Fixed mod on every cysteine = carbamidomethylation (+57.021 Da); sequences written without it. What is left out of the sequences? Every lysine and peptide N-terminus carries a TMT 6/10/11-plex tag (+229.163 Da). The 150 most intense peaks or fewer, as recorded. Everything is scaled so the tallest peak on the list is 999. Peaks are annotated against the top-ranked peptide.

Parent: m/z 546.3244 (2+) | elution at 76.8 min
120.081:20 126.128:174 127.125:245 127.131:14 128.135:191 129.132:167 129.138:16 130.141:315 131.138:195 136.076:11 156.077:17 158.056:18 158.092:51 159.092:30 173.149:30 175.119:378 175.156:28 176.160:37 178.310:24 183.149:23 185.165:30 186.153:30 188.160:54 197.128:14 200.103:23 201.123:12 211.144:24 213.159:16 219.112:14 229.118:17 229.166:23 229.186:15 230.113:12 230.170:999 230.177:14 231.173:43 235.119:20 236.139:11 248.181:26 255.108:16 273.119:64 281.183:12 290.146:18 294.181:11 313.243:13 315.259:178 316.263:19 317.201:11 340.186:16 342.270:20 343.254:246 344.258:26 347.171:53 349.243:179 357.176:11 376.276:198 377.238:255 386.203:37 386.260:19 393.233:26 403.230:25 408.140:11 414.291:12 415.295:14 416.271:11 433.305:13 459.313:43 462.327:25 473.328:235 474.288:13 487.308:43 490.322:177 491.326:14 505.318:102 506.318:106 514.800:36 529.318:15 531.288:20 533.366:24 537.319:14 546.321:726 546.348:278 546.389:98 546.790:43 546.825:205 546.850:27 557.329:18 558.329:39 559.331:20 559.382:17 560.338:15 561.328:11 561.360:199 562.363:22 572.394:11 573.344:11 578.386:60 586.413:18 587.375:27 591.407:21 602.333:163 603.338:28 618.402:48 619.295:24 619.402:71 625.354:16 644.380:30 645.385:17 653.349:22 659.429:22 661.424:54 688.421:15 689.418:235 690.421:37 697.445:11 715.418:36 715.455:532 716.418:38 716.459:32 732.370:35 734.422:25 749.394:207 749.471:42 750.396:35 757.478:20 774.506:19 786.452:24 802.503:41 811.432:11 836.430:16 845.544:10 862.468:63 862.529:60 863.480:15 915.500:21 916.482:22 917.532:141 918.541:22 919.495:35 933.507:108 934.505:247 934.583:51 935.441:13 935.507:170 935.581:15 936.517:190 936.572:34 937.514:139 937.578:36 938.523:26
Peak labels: 175.12 [y1 +R], 290.15 [y2 +D], 403.23 [y3 +L], 531.29 [y4 +Q], 749.39 [y6 +FA], 343.25 [b1 +I], 490.32 [b2 +F], 561.36 [b3 +A], 689.42 [b4 +Q], 802.50 [b5 +L], 917.53 [b6 +D], 158.09 [y1-NH3], 273.12 [y2-NH3], 386.20 [y3-NH3], 732.37 [y6-NH3], 315.26 [a1], 462.33 [a2], 533.37 [a3], 661.42 [a4], 774.51 [a5], 537.32 [precursor-H2O^2+], 546.32 [precursor^2+], 347.17 [internal FAQ], 357.18 [internal QLD], 120.08 [immonium F], 230.17 [whole tag], 126.13 [tag reporter], 127.13 [tag reporter], 127.13 [tag reporter], 128.14 [tag reporter], 129.13 [tag reporter], 129.14 [tag reporter], 130.14 [tag reporter], 131.14 [tag reporter], 231.17 [whole tag isotope], 316.26 [a1 isotope], 344.26 [b1 isotope], 491.33 [b2 isotope], 562.36 [b3 isotope], 690.42 [b4 isotope], 750.40 [y6 isotope], 918.54 [b6 isotope]
Possible sequences: {"IFAQLDR": "confident"}
Mods: only the fixed ones | Calculated mass: 1090.6338 Da | Share of listed intensity explained: 51% | Bond coverage: 6 of 6 | Taxon: Mus musculus | Measured neutral mass: 1090.634 Da | Residues the ladder does not order: none

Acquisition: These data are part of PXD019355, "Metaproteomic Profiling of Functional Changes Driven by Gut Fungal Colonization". organism=Mus musculus. Gnotobiotic mice were colonized with a bacterial consortium, a fungal consortium, both, or kept germ-free to study how gut fungi change the host proteome. Jejunal tissue was analysed with TMT 6-plex labelling, with several samples mixed in each run. Sample conditions: material: jejunal tissue. Protease: trypsin. Instrument: Orbitrap Fusion Lumos; fragmentation: HCD.